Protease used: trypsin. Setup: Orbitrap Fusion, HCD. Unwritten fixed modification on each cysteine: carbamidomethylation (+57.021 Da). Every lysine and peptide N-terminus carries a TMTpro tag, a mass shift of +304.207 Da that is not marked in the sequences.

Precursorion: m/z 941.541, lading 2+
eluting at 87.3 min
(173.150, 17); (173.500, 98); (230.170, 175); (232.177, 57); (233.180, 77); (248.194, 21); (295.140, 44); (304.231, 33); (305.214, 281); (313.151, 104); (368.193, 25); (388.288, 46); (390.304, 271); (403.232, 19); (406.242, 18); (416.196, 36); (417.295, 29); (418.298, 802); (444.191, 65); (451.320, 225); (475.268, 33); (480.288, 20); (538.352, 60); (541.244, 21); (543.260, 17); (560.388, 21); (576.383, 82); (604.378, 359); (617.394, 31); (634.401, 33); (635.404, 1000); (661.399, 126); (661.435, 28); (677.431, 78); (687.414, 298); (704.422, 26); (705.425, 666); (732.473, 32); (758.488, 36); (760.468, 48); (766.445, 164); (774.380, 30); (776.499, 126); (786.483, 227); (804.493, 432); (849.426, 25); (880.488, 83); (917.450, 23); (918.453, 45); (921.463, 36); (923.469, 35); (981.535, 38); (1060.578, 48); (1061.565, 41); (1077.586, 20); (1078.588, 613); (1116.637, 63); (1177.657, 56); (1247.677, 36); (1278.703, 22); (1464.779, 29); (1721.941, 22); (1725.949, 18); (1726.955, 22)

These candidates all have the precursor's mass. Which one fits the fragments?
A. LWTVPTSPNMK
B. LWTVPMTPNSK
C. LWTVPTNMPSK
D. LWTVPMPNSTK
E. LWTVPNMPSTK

C
Matching the b and y ions to the spectrum gives 11 for A, 11 for B, 16 for C, 10 for D and 10 for E.

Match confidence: near certain, 99%
Annotated peaks: 295.140 int(PTN-H2O), 305.214 tag ion, 313.151 int(PTN), 390.304 a1+, 418.298 b1+, 444.191 int(PTNM), 451.320 y1+, 538.352 y2+, 541.244 int(PTNMP), 576.383 a2+, 604.378 b2+, 617.394 y3-H2O+, 635.404 y3+, 677.431 a3+, 687.414 b3-H2O+, 705.425 b3+, 766.445 y4+, 776.499 a4+, 786.483 b4-H2O+, 804.493 b4+, 880.488 y5+, 981.535 y6+, 1060.578 y7-H2O+, 1061.565 y7-NH3+, 1078.588 y7+, 1116.637 b7+, 1177.657 y8+, 1247.677 b8+, 1278.703 y9+, 1464.779 y10+